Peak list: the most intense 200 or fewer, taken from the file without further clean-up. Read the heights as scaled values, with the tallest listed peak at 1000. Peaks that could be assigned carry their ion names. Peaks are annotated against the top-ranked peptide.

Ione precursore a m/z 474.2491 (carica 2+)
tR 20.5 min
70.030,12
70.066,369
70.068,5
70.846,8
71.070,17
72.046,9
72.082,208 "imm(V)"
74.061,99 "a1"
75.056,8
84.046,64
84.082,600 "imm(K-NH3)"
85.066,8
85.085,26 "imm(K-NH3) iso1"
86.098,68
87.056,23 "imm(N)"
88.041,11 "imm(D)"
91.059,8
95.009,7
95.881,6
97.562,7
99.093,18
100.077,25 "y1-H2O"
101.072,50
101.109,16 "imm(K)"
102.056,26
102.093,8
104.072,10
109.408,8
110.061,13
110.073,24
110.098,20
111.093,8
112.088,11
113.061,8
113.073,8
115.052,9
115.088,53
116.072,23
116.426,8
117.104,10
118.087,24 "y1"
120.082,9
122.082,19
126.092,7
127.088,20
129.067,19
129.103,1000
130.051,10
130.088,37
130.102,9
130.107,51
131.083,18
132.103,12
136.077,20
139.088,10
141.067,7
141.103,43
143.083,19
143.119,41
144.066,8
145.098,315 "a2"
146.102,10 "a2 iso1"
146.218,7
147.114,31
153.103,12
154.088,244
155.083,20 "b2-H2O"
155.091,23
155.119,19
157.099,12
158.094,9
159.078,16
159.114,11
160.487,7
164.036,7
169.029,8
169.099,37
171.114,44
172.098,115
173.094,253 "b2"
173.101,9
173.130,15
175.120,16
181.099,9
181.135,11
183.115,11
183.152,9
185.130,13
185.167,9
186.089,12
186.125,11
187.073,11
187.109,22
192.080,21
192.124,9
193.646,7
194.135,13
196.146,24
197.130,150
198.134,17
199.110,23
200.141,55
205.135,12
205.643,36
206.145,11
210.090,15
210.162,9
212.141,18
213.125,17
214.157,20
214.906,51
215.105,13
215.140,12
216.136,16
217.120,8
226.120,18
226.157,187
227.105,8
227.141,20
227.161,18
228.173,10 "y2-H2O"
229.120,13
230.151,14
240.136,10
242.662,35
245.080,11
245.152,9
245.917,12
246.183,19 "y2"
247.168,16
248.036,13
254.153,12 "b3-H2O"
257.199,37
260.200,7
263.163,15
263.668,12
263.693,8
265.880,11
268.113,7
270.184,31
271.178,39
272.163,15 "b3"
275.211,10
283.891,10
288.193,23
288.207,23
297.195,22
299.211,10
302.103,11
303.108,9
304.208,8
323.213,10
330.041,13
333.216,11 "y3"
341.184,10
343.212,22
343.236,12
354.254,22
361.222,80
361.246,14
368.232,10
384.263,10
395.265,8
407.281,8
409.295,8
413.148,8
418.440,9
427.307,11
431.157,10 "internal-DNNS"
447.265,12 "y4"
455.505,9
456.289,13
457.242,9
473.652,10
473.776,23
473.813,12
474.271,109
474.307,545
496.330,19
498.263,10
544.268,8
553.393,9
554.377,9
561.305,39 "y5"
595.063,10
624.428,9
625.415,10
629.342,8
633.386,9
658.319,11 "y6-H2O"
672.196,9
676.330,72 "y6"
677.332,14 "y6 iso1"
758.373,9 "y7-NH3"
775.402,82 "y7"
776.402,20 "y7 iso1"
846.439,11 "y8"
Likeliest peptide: TAVDNNSKV - very strong, 99%
Modified residues: none; Elemental formula: C38H66N12O16; Calculated mass: 946.4720 Da; Precursor error: +12.3 ppm; Bond coverage: 8 of 8; From protein: Anamorsin (CIAPIN1, Q6FI81)

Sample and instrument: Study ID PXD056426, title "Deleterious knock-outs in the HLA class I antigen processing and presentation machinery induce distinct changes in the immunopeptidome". The specimen is from Homo sapiens. Digestion protocol: none (no protease). MS/MS on Q Exactive HF, fragmentation by HCD.